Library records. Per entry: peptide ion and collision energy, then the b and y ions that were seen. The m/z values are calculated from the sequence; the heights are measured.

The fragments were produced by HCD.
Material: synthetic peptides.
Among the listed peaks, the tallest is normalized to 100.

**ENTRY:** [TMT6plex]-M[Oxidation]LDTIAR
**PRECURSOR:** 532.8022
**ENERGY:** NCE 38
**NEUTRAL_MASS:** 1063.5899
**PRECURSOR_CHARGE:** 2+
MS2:
- 175.12 85 (y1)
- 246.16 6 (y2)
- 359.24 7 (y3)
- 377.21 5 (b1)
- 460.29 100 (y4)
- 490.29 2 (b2)
- 575.31 9 (y5)
- 605.32 10 (b3)
- 688.40 13 (y6)
- 706.36 12 (b4)
- 819.45 5 (b5)
- 890.49 2 (b6)

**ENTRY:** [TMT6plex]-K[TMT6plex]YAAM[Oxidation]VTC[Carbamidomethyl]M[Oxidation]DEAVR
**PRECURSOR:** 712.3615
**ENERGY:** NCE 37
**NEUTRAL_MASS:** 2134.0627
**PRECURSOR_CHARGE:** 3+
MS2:
- 175.12 69 (y1)
- 274.19 6 (y2)
- 294.22 25 (b1^2)
- 345.22 36 (y3)
- 375.75 39 (b2^2)
- 411.27 89 (b3^2)
- 446.79 100 (b4^2)
- 448.68 3 (y7^2)
- 474.27 92 (y4)
- 520.30 67 (b5^2)
- 569.84 28 (b6^2)
- 587.43 11 (b1)
- 589.29 17 (y5)
- 620.36 31 (b7^2)
- 700.38 8 (b8^2)
- 736.33 6 (y6)
- 750.49 6 (b2)
- 821.53 14 (b3)
- 831.41 8 (b10^2)
- 892.57 17 (b4)
- 895.93 6 (b11^2)
- 896.36 14 (y7)
- 997.41 17 (y8)
- 1039.60 6 (b5)
- 1096.48 6 (y9)
- 1138.67 3 (b6)

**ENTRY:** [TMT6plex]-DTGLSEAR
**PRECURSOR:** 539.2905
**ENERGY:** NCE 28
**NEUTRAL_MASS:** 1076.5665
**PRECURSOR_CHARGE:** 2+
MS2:
- 175.12 17 (y1)
- 246.16 100 (y2)
- 345.20 22 (b1)
- 616.35 11 (b4)
- 703.38 6 (b5)
- 733.38 17 (y7)
- 832.42 50 (b6)
- 903.46 11 (b7)

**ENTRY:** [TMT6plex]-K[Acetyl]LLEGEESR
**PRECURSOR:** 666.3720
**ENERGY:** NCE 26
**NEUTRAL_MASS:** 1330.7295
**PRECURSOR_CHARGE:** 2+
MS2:
- 175.12 18 (y1)
- 262.15 100 (y2)
- 391.19 19 (y3)
- 400.28 34 (b1)
- 513.36 12 (b2)
- 577.26 25 (y5)
- 626.44 11 (b3)
- 706.30 5 (y6)
- 755.49 16 (b4)
- 812.51 3 (b5)
- 819.38 5 (y7)
- 932.47 6 (y8)
- 941.55 5 (b6)
- 1070.59 9 (b7)

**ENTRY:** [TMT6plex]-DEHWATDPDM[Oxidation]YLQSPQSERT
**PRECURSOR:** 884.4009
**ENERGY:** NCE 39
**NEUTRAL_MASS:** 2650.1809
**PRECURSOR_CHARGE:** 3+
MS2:
- 276.17 13 (y2)
- 306.15 10 (b3^2)
- 345.20 35 (b1)
- 359.18 3 (y6^2)
- 399.19 28 (b4^2)
- 405.21 4 (y3)
- 434.71 24 (b5^2)
- 474.24 48 (b2)
- 485.24 6 (b6^2)
- 492.24 11 (y4)
- 542.75 43 (b7^2)
- 611.30 100 (b3)
- 620.30 5 (y5)
- 648.79 21 (b9^2)
- 717.35 32 (y6)
- 722.31 9 (b10^2)
- 797.38 21 (b4)
- 804.38 31 (y7)
- 868.42 15 (b5)
- 932.44 31 (y8)
- 969.46 6 (b6)
- 1045.53 23 (y9)
- 1084.49 32 (b7)
- 1208.59 8 (y10)

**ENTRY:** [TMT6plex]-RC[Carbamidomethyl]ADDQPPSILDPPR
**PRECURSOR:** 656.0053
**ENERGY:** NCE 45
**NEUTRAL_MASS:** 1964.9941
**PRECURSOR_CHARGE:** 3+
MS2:
- 175.12 69 (y1)
- 193.64 2 (b1^2)
- 272.17 11 (y2)
- 273.65 3 (b2^2)
- 366.69 30 (b4^2)
- 369.22 100 (y3)
- 386.27 5 (b1)
- 424.20 66 (b5^2)
- 488.23 13 (b6^2)
- 536.76 7 (b7^2)
- 546.30 1 (b2)
- 617.34 2 (b3)
- 628.80 2 (b9^2)
- 732.37 13 (b4)
- 797.45 3 (y7)
- 847.39 34 (b5)
- 894.50 3 (y8)
- 975.45 9 (b6)
- 991.56 1 (y9)

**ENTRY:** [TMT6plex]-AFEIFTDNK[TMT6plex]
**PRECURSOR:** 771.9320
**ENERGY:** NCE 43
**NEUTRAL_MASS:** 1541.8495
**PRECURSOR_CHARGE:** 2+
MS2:
- 301.21 97 (b1)
- 376.28 25 (y1)
- 448.28 36 (b2)
- 490.32 55 (y2)
- 577.32 100 (b3)
- 605.35 11 (y3)
- 690.40 30 (b4)
- 706.39 14 (y4)
- 837.47 13 (b5)
- 853.46 15 (y5)
- 938.52 3 (b6)
- 966.55 5 (y6)
- 1053.55 9 (b7)
- 1095.59 2 (y7)
- 1242.66 1 (y8)

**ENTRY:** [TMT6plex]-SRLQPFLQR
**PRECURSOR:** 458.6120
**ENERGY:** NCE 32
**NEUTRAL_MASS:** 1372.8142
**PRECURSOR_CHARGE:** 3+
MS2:
- 175.12 63 (y1)
- 237.16 17 (b2^2)
- 303.18 7 (y2)
- 317.20 3 (b1)
- 330.70 17 (y5^2)
- 357.73 23 (b4^2)
- 406.25 7 (b5^2)
- 416.26 20 (y3)
- 479.79 60 (b6^2)
- 536.33 53 (b7^2)
- 563.33 27 (y4)
- 586.39 30 (b3)
- 600.36 50 (b8^2)
- 660.38 100 (y5)
- 714.45 3 (b4)
- 788.44 10 (y6)
- 901.53 13 (y7)
- 958.57 7 (b6)
- 1071.65 10 (b7)

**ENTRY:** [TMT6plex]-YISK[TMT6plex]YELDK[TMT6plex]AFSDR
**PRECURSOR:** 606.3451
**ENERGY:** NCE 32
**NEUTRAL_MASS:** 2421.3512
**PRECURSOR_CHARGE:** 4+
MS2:
- 175.12 99 (y1)
- 290.15 1 (y2)
- 377.18 1 (y3)
- 393.23 9 (b1)
- 475.81 11 (b4^2)
- 476.77 76 (y6^2)
- 506.32 3 (b2)
- 534.29 2 (y7^2)
- 557.34 5 (b5^2)
- 590.83 17 (y8^2)
- 610.03 12 (b9^3)
- 621.86 19 (b6^2)
- 633.71 18 (b10^3)
- 639.69 9 (y12^3)
- 655.35 2 (y9^2)
- 677.38 12 (y13^3)
- 678.40 3 (b7^2)
- 682.73 10 (b11^3)
- 711.74 6 (b12^3)
- 735.92 39 (b8^2)
- 750.09 100 (b13^3)

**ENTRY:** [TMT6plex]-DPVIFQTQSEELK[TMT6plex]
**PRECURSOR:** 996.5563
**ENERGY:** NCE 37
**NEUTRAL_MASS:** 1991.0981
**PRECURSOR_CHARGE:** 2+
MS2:
- 345.20 100 (b1)
- 376.28 80 (y1)
- 442.25 15 (b2)
- 489.36 28 (y2)
- 541.32 47 (b3)
- 618.40 11 (y3)
- 654.40 40 (b4)
- 747.45 8 (y4)
- 801.47 18 (b5)
- 824.46 4 (y12^2)
- 834.48 16 (y5)
- 929.53 9 (b6)
- 962.54 10 (y6)
- 1030.58 5 (b7)
- 1063.58 18 (y7)
- 1191.64 7 (y8)
- 1338.71 12 (y9)
- 1451.79 5 (y10)

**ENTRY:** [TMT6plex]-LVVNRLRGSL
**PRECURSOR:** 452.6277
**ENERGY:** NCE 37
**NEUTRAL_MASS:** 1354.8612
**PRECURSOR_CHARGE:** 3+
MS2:
- 132.10 20 (y1)
- 219.13 8 (y2)
- 276.16 1 (y3)
- 343.25 55 (b1)
- 351.22 3 (y6^2)
- 406.27 20 (b5^2)
- 408.25 1 (y7^2)
- 432.26 19 (y4)
- 442.32 100 (b2)
- 457.78 4 (y8^2)
- 462.81 6 (b6^2)
- 507.31 19 (y9^2)
- 541.39 22 (b3)
- 545.34 27 (y5)
- 569.37 2 (b8^2)
- 612.89 1 (b9^2)
- 655.43 5 (b4)

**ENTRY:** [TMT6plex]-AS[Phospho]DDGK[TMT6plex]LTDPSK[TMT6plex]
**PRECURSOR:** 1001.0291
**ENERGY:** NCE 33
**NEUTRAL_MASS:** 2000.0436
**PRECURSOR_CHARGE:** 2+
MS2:
- 301.21 3 (b1)
- 376.28 7 (y1)
- 463.31 1 (y2)
- 560.36 100 (y3)
- 583.23 4 (b3)
- 652.40 13 (y8^2)
- 675.39 3 (y4)
- 698.26 7 (b4)
- 709.92 7 (y9^2)
- 721.35 5 (b9^2)
- 767.43 2 (y10^2)
- 776.44 3 (y5)
- 889.52 2 (y6)
- 1303.80 5 (y8)
- 1418.83 1 (y9)
- 1441.70 4 (b9)

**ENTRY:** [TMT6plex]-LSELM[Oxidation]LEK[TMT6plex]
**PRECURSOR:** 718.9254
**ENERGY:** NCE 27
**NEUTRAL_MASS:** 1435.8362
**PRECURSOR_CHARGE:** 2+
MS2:
- 343.25 100 (b1)
- 376.28 100 (y1)
- 430.29 26 (b2)
- 505.32 31 (y2)
- 559.33 55 (b3)
- 618.40 33 (y3)
- 672.41 45 (b4)
- 765.44 20 (y4)
- 819.45 14 (b5)
- 878.52 20 (y5)
- 932.53 10 (b6)
- 1007.56 6 (y6)
- 1061.58 20 (b7)